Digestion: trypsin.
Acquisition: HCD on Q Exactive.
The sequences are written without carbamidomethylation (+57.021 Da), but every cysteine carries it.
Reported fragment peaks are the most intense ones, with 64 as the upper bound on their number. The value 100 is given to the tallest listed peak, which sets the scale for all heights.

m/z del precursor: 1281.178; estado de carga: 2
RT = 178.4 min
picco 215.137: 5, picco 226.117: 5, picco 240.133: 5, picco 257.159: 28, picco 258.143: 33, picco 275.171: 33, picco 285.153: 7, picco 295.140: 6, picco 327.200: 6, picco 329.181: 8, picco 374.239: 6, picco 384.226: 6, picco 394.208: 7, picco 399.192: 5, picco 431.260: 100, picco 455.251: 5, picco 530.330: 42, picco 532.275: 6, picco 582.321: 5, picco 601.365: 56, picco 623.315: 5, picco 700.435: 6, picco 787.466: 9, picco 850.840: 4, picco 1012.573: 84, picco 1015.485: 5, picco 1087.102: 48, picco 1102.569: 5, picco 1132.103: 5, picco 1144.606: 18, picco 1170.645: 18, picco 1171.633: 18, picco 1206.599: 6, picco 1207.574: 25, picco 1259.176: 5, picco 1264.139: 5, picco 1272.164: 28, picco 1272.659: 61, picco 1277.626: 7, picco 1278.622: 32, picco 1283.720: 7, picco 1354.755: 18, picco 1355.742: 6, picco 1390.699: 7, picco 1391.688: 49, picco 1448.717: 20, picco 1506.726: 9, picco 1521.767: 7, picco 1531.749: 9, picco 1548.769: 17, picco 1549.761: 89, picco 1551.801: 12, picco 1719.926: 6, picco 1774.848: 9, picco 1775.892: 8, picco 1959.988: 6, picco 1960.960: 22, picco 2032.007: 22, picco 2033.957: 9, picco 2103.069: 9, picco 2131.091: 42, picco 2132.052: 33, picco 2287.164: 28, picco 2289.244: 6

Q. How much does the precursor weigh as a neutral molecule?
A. That works out to 2560.341 Da: (m/z − 1.00728) × 2.

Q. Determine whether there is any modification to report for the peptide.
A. Yes: deamidation on N3.

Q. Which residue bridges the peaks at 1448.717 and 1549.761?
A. Gap: 101.044 | Match: threonine (T) | Residue mass: 101.048

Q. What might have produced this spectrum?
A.
#1 CLN[Deamidated]GLRETYVALGTPGASVAVGVQK	strong

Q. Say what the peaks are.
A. int(PGA) (226.117) | y2-H2O (257.159) | y2-NH3 (258.143) | y2 (275.171) | int(GVQ) (285.153) | int(VAVG) (327.200) | int(ASVA) (329.181) | y3 (374.239) | int(VGVQ) (384.226) | y4 (431.260) | y5 (530.330) | y6 (601.365) | y7 (700.435) | y8 (787.466) | y11 (1012.573) | y22++ (1087.102) | y23++ (1144.606) | y13 (1170.645) | b10 (1207.574) | precursor-H2O++ (1272.164) | precursor-NH3++ (1272.659) | b11 (1278.622) | y14 (1283.720) | y15 (1354.755) | b12 (1391.688) | b13 (1448.717) | a14 (1521.767) | b14-H2O (1531.749) | b14 (1549.761) | b17 (1774.848) | b19 (1960.960) | b20 (2032.007) | b21 (2131.091) | b23 (2287.164)

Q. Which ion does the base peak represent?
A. m/z: 431.260 | Ion: y4 | Description: the last 4 residues (GVQK), charge 1+

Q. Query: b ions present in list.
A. b10, b11, b12, b13, b14, b17, b19, b20, b21 and b23.

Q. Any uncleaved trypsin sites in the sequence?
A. Yes; the enzyme missed 1, after R6.